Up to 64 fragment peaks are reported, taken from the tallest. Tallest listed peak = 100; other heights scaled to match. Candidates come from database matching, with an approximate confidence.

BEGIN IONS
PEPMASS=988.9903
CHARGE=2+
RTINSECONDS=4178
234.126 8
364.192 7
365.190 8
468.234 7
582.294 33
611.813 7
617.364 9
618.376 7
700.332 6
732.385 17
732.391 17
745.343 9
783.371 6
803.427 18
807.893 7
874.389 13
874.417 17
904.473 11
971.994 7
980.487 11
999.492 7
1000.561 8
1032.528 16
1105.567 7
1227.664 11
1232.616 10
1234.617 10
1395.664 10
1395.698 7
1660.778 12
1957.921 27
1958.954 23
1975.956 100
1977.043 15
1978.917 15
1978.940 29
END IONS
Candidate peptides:
1. SLYAFYEAQTADSAAQIK	0.99
Mods: none
Elemental formula: C89H133N21O30
Monoisotopic mass: 1975.9527 Da
Bond coverage: 9 of 17
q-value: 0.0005
Measured neutral mass: 1975.966 Da
Residues whose order the peaks leave open: S1-Y3, A4-F5, S13-K18
Peak annotations: y6 at 617.364; y7 +D at 732.391; y8 +A at 803.427; y9 +T at 904.473; y10 +Q at 1032.528; y12 +EA at 1232.616; y13 +Y at 1395.664; b3 +SLY at 364.192; b5 +AF at 582.294; b7 +YE at 874.389; precursor-NH3^2 at 980.487

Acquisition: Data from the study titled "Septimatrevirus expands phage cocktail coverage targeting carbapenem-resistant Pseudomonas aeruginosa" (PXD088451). Peptides were produced with trypsin as the protease. Data were collected on timsTOF HT.